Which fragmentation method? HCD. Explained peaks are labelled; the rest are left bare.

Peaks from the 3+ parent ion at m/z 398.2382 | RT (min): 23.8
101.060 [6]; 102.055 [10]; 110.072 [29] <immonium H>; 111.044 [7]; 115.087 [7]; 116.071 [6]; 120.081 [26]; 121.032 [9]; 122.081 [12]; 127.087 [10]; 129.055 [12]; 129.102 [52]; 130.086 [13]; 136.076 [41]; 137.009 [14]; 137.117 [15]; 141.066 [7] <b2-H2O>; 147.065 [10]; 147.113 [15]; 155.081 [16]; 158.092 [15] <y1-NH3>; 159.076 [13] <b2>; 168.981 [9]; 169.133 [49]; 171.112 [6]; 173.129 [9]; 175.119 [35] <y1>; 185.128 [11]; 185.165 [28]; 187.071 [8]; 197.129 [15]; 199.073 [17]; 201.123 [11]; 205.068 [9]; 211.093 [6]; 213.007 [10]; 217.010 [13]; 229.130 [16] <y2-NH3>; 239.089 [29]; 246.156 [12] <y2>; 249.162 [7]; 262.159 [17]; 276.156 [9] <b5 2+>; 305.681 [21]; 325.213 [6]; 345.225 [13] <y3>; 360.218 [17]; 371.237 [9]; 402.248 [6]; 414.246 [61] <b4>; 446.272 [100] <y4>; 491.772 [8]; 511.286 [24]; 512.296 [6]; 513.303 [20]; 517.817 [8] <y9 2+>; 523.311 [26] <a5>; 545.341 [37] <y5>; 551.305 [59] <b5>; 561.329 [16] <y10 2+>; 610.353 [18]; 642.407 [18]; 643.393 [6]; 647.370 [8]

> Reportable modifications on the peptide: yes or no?
No, none.

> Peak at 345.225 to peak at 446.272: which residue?
The gap comes to 101.047. The residue that fits is threonine (T), residue mass 101.048.

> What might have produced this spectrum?
1. ASVRHPVTVAR [secure]

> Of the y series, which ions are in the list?
y1, y2, y3, y4, y5, y9 and y10.